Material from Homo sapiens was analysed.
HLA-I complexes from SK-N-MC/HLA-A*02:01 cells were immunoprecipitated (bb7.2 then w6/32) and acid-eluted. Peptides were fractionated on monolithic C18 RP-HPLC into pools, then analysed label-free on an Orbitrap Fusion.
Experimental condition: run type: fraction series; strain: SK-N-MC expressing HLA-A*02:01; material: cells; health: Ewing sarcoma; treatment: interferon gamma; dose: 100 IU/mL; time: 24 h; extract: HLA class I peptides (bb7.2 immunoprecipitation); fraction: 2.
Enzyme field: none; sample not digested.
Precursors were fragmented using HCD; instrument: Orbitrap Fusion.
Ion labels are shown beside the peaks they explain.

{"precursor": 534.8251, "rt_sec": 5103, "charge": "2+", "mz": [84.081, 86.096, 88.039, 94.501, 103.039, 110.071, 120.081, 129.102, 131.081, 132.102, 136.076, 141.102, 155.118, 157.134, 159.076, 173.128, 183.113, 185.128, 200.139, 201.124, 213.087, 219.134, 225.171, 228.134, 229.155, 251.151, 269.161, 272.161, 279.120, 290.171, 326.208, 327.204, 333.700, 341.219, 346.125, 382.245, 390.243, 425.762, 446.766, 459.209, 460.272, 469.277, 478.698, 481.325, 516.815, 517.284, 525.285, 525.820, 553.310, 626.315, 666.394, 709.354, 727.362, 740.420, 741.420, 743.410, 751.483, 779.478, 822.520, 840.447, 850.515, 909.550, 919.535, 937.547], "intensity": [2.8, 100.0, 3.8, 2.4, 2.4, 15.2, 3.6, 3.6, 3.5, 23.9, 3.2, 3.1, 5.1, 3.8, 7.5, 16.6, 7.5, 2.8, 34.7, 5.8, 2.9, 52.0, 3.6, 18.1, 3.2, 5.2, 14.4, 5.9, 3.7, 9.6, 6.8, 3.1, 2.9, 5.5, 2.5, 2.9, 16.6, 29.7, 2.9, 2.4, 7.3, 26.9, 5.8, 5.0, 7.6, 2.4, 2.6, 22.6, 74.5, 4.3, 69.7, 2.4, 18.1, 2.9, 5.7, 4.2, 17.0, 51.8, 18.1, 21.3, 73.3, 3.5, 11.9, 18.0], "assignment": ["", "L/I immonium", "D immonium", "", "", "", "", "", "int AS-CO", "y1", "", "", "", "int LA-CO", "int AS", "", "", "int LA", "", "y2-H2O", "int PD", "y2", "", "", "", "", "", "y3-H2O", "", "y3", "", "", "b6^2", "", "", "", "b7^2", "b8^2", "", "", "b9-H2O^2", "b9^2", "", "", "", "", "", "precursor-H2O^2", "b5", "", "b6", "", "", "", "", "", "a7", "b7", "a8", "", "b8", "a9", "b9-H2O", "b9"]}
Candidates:
1. RLAPDLLASI (prob. 99%)
Elemental formula: C48H85N13O14; Calculated mass: 1067.6339 Da; Explained intensity: 72%; Bonds covered: 5 of 9; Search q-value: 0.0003; Protein: Msx2-interacting protein (SPEN, Q96T58); Position in protein: 3641-3650; Order not shown by the fragments: R1-D5
Looks chimeric with: NLLTDEIHL (2+), giving b2 228.134, y2 269.161, b3 341.219, y3 382.245, y5 626.315, y6 727.362, y7 840.447